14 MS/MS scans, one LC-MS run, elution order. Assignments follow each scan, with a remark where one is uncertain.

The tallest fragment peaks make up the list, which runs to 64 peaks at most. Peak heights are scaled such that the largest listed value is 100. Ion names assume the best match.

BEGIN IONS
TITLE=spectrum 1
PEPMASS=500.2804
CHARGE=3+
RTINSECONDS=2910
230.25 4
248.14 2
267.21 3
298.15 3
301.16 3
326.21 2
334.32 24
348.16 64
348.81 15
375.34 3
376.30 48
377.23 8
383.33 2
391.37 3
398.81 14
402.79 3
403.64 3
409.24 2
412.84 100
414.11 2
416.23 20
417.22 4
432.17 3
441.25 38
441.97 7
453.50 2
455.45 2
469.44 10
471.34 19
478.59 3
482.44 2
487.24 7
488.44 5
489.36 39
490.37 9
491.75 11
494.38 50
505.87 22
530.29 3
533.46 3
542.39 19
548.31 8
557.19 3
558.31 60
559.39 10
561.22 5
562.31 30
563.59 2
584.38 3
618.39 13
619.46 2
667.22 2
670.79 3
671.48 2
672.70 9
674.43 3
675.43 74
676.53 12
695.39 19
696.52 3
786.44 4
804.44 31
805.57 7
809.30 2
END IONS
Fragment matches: 301.16 [b(1)] | 348.16 [b(5)++] | 376.30 [y(1)] | 377.23 [y(1) 13C] | 402.79 [y(5)++] | 412.84 [b(6)++] | 416.23 [b(2)] | 417.22 [b(2) 13C] | 441.25 [b(7)++] | 471.34 [y(6)++ or y(2)-H2O] | 487.24 [b(3)] | 489.36 [y(2)] | 490.37 [y(2) 13C] | 494.38 [precursor-H2O+++] | 505.87 [b(8)++] | 542.39 [y(8)++] | 558.31 [b(4)] | 559.39 [b(4) 13C] | 562.31 [b(9)++] | 618.39 [y(3)] | 619.46 [y(3) 13C] | 675.43 [y(4)] | 676.53 [y(4) 13C] | 695.39 [b(5)] | 696.52 [b(5) 13C] | 786.44 [y(5)-H2O] | 804.44 [y(5)] | 805.57 [y(5) 13C]
Candidate peptides: {"[TMT6plex]-ADAAHEGEIK[TMT6plex]": "firm, 99%"}
Formula: C59[13C]8H109N15[15N]2O21
Monoisotopic mass: 1497.8193 Da
Backbone bonds with an ion: 9 of 9
Species: Paratrimastix pyriformis
Peptide ends: one end was not made by the enzyme

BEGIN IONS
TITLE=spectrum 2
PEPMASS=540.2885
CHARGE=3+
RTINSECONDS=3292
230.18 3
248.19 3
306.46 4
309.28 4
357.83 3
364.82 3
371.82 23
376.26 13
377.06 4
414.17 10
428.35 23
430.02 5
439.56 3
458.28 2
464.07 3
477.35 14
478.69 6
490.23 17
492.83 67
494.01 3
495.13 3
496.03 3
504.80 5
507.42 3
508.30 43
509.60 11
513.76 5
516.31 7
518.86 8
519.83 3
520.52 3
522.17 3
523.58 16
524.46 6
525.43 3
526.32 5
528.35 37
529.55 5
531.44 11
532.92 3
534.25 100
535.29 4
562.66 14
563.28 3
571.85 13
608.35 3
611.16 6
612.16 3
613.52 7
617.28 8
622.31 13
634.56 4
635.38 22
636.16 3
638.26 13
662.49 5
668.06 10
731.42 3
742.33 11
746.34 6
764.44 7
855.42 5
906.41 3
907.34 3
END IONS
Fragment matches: 371.82 [b(4)++] | 376.26 [y(1)] | 377.06 [y(1) 13C] | 428.35 [b(5)++] | 477.35 [y(2)] | 492.83 [b(6)++] | 504.80 [y(7)++] | 516.31 [y(3)-H2O] | 562.66 [b(8)-H2O++] | 571.85 [b(8)++] | 617.28 [y(4)-H2O] | 622.31 [b(9)++] | 635.38 [y(4)] | 638.26 [y(9)++] | 742.33 [b(4)] | 764.44 [y(5)] | 855.42 [b(5)]
Candidate peptides: {"[TMT6plex]-DHEMIQ[Deamidated]TGTK[TMT6plex]": "firm, 99%"}
Formula: C63[13C]8H117N15[15N]2O23S
Monoisotopic mass: 1617.8438 Da
Backbone bonds with an ion: 7 of 9
Species: Paratrimastix pyriformis

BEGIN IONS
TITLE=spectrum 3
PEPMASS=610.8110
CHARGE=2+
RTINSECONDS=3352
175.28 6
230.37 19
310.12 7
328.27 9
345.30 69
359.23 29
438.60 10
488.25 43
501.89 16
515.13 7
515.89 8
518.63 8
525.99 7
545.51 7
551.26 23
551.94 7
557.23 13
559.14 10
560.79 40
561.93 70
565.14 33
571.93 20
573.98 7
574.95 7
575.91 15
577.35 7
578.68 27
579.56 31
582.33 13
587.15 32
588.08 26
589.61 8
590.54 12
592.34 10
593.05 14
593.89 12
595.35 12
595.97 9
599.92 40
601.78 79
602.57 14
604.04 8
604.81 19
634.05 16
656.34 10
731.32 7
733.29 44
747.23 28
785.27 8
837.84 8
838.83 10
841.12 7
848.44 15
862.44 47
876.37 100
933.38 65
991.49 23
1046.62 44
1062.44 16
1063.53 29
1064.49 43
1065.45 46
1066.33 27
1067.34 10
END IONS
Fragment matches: 175.28 [y(1)] | 328.27 [y(3)-NH3] | 345.30 [y(3)] | 359.23 [b(1)] | 488.25 [b(2)] | 559.14 [a(3)] | 587.15 [b(3)] | 601.78 [precursor-H2O++] | 634.05 [y(5)] | 733.29 [y(6)] | 747.23 [b(4)] | 862.44 [y(7)] | 876.37 [b(5)] | 933.38 [b(6)] | 1046.62 [b(7)]
Candidate peptides: {"[TMT6plex]-Q[Deamidated]EVC[Carbamidomethyl]EGLR": "firm, 99%"}
Formula: C47[13C]4H86N13[15N]O18S
Monoisotopic mass: 1219.6070 Da
Backbone bonds with an ion: 7 of 7
Species: Paratrimastix pyriformis

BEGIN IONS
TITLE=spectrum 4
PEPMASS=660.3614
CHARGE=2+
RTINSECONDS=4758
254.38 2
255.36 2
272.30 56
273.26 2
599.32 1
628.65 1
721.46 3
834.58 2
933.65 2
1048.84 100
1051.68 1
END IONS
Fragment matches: 254.38 [y(2)-H2O] | 255.36 [y(2)-NH3] | 272.30 [y(2)] | 721.46 [b(5)] | 834.58 [b(6)] | 933.65 [b(7)] | 1048.84 [b(8)]
Candidate peptides: {"[TMT6plex]-YGAAEIVDPR": "good, 85%"}
Formula: C56[13C]4H95N14[15N]O18
Monoisotopic mass: 1318.7084 Da
Backbone bonds with an ion: 4 of 9
Species: Paratrimastix pyriformis

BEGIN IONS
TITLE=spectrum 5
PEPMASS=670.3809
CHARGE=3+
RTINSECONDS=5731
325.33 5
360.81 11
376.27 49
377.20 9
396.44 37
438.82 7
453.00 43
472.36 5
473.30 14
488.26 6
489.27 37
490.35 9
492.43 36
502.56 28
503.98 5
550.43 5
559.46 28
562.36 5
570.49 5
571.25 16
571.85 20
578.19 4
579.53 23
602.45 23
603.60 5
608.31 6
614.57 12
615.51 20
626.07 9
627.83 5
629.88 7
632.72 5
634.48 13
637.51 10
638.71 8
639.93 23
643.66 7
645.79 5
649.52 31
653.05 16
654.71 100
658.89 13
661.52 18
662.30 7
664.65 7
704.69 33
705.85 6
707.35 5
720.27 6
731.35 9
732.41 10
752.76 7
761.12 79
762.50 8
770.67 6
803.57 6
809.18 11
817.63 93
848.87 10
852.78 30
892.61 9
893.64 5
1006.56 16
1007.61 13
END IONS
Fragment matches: 325.33 [b(4)++] | 360.81 [b(5)++] | 376.27 [y(1)] | 377.20 [y(1) 13C] | 396.44 [b(6)++] | 453.00 [b(7)++] | 472.36 [y(2)-NH3] | 489.27 [y(2)] | 490.35 [y(2) 13C] | 502.56 [b(8)++] | 578.19 [b(3)] | 602.45 [y(3)] | 603.60 [y(3) 13C] | 639.93 [b(10)++] | 704.69 [b(11)++] | 720.27 [b(5)] | 731.35 [y(4)] | 761.12 [b(12)++] | 817.63 [b(13)++] | 1006.56 [y(6)]
Candidate peptides: {"[TMT6plex]-NPHAAALVN[Deamidated]C[Carbamidomethyl]ELLK[TMT6plex]": "good, 90%"}
Formula: C83[13C]8H151N21[15N]2O25S
Monoisotopic mass: 2008.1181 Da
Backbone bonds with an ion: 10 of 13
Species: Paratrimastix pyriformis

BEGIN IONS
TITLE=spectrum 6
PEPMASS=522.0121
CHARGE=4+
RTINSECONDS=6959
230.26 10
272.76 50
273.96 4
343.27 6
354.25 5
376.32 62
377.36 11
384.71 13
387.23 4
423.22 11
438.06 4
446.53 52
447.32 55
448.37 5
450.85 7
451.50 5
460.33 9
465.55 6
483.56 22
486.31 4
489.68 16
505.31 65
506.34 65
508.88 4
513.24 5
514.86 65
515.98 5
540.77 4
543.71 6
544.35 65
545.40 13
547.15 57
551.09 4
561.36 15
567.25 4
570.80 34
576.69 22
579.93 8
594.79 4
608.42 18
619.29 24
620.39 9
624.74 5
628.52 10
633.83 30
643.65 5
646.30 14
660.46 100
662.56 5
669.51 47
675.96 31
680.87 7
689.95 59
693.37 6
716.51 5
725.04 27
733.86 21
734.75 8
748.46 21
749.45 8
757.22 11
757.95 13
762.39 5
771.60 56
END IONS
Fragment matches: 272.76 [y(3)++] | 343.27 [b(1)] | 354.25 [y(4)++] | 376.32 [y(1)] | 377.36 [y(1) 13C] | 447.32 [y(2)] | 448.37 [y(2) 13C] | 540.77 [y(7)++] | 544.35 [y(3)] | 545.40 [y(3) 13C] | 570.80 [b(8)-H2O++] | 576.69 [y(8)++] | 579.93 [b(8)++] | 608.42 [b(9)++] | 619.29 [b(3)] | 620.39 [b(3) 13C] | 633.83 [y(9)++] | 669.51 [y(10)++] | 689.95 [b(10)++] | 733.86 [y(11)++] | 748.46 [b(4)] | 749.45 [b(4) 13C] | 762.39 [b(11)-H2O++] | 771.60 [b(11)++]
Candidate peptides: {"[TMT6plex]-LYIEADADGYYPAK[TMT6plex] + a calcium ion in place of two protons (+37.947 Da) (site open)": "good, 90%"}
Species: Paratrimastix pyriformis

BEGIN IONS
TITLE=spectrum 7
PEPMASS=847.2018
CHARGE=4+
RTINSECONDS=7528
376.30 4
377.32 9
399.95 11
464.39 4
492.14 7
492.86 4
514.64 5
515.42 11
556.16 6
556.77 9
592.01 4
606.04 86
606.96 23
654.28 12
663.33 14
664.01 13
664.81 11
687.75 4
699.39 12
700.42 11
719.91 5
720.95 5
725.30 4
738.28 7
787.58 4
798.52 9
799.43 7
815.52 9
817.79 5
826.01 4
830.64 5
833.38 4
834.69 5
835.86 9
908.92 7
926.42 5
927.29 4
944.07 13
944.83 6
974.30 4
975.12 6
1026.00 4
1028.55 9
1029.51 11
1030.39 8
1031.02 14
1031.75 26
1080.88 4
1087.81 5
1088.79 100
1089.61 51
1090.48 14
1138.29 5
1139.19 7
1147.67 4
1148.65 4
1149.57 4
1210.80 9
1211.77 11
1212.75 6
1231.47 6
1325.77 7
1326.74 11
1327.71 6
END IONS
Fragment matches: 377.32 [b(1)] | 399.95 [b(5)++] | 606.04 [b(9)++] | 663.33 [y(12)++] | 699.39 [b(4)] | 719.91 [y(13)++] | 798.52 [b(5)] | 926.42 [b(6)] | 1028.55 [y(9)] | 1031.02 [b(17)++ or y(19)-H2O++] | 1088.79 [y(20)++] | 1138.29 [y(21)++] | 1210.80 [b(9)] | 1325.77 [y(12)]
Candidate peptides: {"[TMT6plex]-FPPQVQGQVPVVQ[Deamidated]GQQLPAEPQQQFAGPR": "speculative, 30%", "[TMT6plex]-FPPQVQGQVPVVQGQQ[Deamidated]LPAEPQQQFAGPR": "speculative, 25%", "[TMT6plex]-FPPQVQGQVPVVQGQ[Deamidated]QLPAEPQQQFAGPR": "speculative, 20%"}

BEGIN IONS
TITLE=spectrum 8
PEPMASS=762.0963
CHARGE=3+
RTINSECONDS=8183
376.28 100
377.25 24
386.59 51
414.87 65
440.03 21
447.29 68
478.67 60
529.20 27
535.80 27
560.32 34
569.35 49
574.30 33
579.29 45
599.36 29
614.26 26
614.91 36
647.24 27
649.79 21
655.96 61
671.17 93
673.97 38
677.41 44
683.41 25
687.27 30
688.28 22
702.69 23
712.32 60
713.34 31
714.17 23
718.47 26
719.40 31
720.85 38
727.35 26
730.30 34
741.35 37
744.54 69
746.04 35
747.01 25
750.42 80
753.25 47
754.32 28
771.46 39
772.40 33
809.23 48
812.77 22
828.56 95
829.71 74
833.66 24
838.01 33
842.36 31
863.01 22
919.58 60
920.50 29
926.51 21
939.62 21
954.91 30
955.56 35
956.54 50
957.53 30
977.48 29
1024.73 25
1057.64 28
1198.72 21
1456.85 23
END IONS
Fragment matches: 376.28 [y(1)] | 377.25 [y(1) 13C] | 414.87 [y(6)++] | 447.29 [y(2)] | 529.20 [b(10)++] | 535.80 [y(8)++] | 560.32 [y(3)] | 599.36 [b(12)-H2O++] | 614.26 [y(10)++] | 655.96 [b(13)-H2O++] | 671.17 [y(11)++] | 712.32 [b(7)-H2O] | 713.34 [b(7)-H2O 13C] | 720.85 [y(12)++] | 730.30 [b(7)] | 771.46 [y(5)] | 828.56 [y(6)] | 842.36 [y(14)++] | 863.01 [b(17)++] | 919.58 [b(18)++] | 939.62 [y(7)-NH3] | 954.91 [b(19)++] | 956.54 [y(7)] | 957.53 [y(7) 13C] | 1057.64 [b(10)] | 1456.85 [b(14)]
Candidate peptides: {"TQSVSVQDVLASIQGPNLAK[TMT6plex]": "firm, 99%"}
Formula: C96[13C]4H171N26[15N]O33
Monoisotopic mass: 2283.2637 Da
Backbone bonds with an ion: 12 of 19
Species: Paratrimastix pyriformis

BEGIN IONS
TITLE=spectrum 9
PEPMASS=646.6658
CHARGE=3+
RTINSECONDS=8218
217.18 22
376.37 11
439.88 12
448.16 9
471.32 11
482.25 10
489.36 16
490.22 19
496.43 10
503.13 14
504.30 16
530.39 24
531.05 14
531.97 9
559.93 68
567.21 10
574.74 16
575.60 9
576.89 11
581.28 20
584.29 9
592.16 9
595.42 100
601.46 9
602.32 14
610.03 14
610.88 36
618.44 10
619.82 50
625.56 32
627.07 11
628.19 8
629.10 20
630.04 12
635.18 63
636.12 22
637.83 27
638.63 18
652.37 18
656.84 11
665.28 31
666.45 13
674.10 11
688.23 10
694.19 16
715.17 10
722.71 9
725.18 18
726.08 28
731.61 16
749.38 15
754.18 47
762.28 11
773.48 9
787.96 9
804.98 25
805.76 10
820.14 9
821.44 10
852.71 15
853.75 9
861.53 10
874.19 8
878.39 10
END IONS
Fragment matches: 217.18 [y(2)] | 489.36 [y(5)] | 559.93 [b(8)++] | 595.42 [b(9)++] | 749.38 [y(7) or b(5)] | 754.18 [b(12)++] | 861.53 [b(14)++]
Candidate peptides: {"[TMT6plex]-DSPYGQQLAIFGTNPT": "fair, 80%"}

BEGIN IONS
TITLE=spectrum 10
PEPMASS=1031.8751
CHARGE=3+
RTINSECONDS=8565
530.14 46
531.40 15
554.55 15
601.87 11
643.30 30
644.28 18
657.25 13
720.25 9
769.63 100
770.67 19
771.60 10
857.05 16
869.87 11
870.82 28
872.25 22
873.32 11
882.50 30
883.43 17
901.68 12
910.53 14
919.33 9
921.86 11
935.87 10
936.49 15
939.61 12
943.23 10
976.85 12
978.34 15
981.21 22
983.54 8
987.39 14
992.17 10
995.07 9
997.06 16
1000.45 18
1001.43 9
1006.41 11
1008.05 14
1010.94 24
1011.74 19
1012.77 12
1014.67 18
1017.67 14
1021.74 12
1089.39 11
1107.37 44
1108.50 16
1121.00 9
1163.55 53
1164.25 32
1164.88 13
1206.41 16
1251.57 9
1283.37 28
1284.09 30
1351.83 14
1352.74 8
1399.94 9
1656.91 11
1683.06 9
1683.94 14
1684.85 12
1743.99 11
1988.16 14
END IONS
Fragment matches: 530.14 [y(4)] | 554.55 [y(11)++] | 643.30 [b(4)] | 720.25 [y(14)++] | 769.63 [y(7)] | 770.67 [y(7) 13C] | 872.25 [b(14)++] | 882.50 [y(8)] | 883.43 [y(8) 13C] | 936.49 [b(7) or y(9)-NH3] | 987.39 [y(18)++] | 1107.37 [y(11)] | 1108.50 [y(11) 13C] | 1163.55 [b(20)++] | 1351.83 [y(13)] | 1352.74 [y(13) 13C]
Candidate peptides: {"[TMT6plex]-ALTQPPVALDYEQSPFPGALPAAPEER": "good, 90%"}
Formula: C138[13C]4H218N33[15N]O43
Monoisotopic mass: 3092.6022 Da
Backbone bonds with an ion: 8 of 26
Species: Paratrimastix pyriformis
Peptide ends: one end was not made by the enzyme

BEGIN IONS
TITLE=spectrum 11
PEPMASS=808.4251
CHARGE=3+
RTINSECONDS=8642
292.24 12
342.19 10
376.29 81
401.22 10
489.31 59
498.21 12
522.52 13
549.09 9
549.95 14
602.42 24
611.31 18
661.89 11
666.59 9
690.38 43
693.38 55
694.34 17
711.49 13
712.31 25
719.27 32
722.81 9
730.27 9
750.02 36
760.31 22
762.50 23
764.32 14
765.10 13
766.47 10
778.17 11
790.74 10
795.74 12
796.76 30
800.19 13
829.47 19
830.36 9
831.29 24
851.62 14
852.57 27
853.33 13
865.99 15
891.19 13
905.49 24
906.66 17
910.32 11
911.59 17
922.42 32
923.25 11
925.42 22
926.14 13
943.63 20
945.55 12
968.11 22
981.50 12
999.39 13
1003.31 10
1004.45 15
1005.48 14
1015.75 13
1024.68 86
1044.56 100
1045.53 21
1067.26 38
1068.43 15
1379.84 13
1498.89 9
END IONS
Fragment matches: 376.29 [y(1)] | 489.31 [y(2)] | 602.42 [y(3)] | 690.38 [y(9)++] | 693.38 [b(11)++] | 719.27 [b(5)] | 750.02 [b(12)++] | 762.50 [y(4)] | 831.29 [b(13)++] | 911.59 [b(14)++] | 925.42 [y(5)] | 945.55 [b(7)] | 968.11 [b(15)++] | 981.50 [y(15)-H2O++] | 1024.68 [b(16)++] | 1044.56 [b(8)] | 1045.53 [b(8) 13C] | 1379.84 [y(9)]
Candidate peptides: {"[TMT6plex]-VN[Deamidated]GM[Oxidation]APEVPEDIYC[Carbamidomethyl]LIK[TMT6plex]": "good, 90%"}
Formula: C102[13C]8H177N21[15N]2O33S2
Monoisotopic mass: 2422.2530 Da
Backbone bonds with an ion: 9 of 16
Species: Paratrimastix pyriformis

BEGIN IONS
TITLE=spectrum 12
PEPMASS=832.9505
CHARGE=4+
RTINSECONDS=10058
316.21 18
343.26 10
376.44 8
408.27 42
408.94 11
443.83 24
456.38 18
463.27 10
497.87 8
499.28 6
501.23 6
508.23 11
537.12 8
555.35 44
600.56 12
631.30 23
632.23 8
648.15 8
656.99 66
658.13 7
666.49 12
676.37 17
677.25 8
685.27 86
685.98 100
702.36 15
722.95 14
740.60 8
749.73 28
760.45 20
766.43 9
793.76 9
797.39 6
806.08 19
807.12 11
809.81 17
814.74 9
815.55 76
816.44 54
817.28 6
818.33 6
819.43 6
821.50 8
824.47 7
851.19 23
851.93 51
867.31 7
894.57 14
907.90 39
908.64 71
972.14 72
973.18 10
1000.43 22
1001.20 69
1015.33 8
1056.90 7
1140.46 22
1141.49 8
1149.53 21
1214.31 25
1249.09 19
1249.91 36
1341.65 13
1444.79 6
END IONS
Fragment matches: 316.21 [y(4)++] | 343.26 [b(1)] | 376.44 [y(1)] | 408.27 [y(6)++] | 443.83 [y(7)++] | 463.27 [y(2)] | 501.23 [b(3)] | 508.23 [y(8)++] | 631.30 [y(4)] | 632.23 [y(4) 13C] | 656.99 [y(11)++] | 685.27 [y(12)++] | 749.73 [y(13)++] | 806.08 [y(14)++] | 815.55 [y(6)] | 1015.33 [y(8)] | 1056.90 [b(18)++] | 1149.53 [y(20)++]
Candidate peptides: {"[TMT6plex]-LASGGWDNAVM[Oxidation]LWALQGPTVEAPSPASK[TMT6plex] at M+1": "fair, 70%", "[TMT6plex]-LASGGWDNAVMLW[Oxidation]ALQGPTVEAPSPASK[TMT6plex] at M+1": "speculative, 10%", "[TMT6plex]-LASGGWDNAVMLWALQGP[Oxidation]TVEAPSPASK[TMT6plex] at M+1": "speculative, 5%"}
Species: Paratrimastix pyriformis

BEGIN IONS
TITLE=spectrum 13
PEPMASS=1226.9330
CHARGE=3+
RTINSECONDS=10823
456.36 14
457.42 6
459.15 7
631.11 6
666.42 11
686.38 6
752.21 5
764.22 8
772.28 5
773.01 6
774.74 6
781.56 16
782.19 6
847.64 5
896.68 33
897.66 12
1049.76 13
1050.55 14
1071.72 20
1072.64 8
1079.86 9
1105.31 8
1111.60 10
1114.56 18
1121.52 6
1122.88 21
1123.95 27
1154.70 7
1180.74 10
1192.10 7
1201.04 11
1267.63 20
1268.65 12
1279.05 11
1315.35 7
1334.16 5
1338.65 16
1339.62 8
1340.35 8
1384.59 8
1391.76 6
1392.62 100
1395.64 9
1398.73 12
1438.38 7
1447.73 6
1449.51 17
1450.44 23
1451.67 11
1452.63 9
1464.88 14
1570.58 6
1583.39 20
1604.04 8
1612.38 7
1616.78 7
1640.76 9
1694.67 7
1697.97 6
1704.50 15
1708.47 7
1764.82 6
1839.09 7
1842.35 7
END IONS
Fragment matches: 456.36 [b(2)] | 457.42 [b(2) 13C] | 666.42 [b(4)] | 772.28 [y(6)] | 781.56 [b(5)] | 896.68 [b(6)] | 897.66 [b(6) 13C] | 1049.76 [y(8)] | 1050.55 [y(17)++] | 1105.31 [b(19)-H2O++] | 1114.56 [b(19)++] | 1122.88 [b(8)] | 1180.74 [y(9)] | 1267.63 [y(10)] | 1268.65 [y(10) 13C] | 1279.05 [y(23)++ or b(10)] | 1315.35 [b(23)++] | 1334.16 [y(24)-H2O++] | 1338.65 [y(11)] | 1339.62 [y(11) 13C] | 1391.76 [y(25)++] | 1449.51 [y(26)++] | 1464.88 [b(12)] | 1604.04 [b(27)++] | 1839.09 [b(16)]
Candidate peptides: {"[TMT6plex]-LLPIDDPEVGADGGFIEQMLASMNYYHAEPR at M+1": "fair, 70%", "[TMT6plex]-LLPIDDPEVGADGGFIEQ[Deamidated]MLASMNYYHAEPR": "speculative, 15%", "[TMT6plex]-LLPIDDPEVGADGGFIEQMLASMN[Deamidated]YYHAEPR": "speculative, 10%"}
Species: Paratrimastix pyriformis

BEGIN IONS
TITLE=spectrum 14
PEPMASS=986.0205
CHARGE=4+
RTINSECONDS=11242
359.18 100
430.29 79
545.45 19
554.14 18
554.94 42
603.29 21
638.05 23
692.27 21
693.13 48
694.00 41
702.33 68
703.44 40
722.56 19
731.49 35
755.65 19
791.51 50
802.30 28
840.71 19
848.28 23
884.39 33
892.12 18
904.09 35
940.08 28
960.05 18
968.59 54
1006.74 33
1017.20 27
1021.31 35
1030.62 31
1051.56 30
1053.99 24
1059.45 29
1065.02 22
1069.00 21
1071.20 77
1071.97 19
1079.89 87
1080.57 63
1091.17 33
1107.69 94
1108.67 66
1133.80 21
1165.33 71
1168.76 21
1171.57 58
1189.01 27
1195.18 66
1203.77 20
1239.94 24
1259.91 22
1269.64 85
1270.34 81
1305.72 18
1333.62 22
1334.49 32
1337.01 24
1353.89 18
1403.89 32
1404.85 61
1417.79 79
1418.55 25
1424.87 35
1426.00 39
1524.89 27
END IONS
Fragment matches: 359.18 [y(3)] | 430.29 [y(4)] | 603.29 [b(3)-H2O] | 692.27 [b(4)] | 731.49 [y(7)] | 791.51 [b(5)] | 802.30 [y(8)] | 848.28 [b(6)] | 892.12 [y(18)++] | 1006.74 [b(8)] | 1021.31 [b(19)-H2O++] | 1079.89 [b(20)++] | 1107.69 [b(9)] | 1108.67 [b(9) 13C] | 1259.91 [y(13)] | 1269.64 [y(25)++] | 1333.62 [y(27)++] | 1403.89 [b(13)]
Candidate peptides: {"[TMT6plex]-VEYAVGTGTPAGAPGWDSLVPLTVLADGLTADSVAPSR at M+1": "good, 90%"}
Formula: C173[13C]4H280N43[15N]O57
Monoisotopic mass: 3939.0469 Da
Backbone bonds with an ion: 13 of 37
Species: Paratrimastix pyriformis

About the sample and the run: Species sampled: Paratrimastix pyriformis. Sample details: material: cells; tmt channels: differential centrifugation subcellular fractions (LOPIT). The protein sample was treated with trypsin for digestion. Acquisition details: instrument Orbitrap Fusion, fragmentation CID. Expect fragment mass errors of up to 0.5 m/z.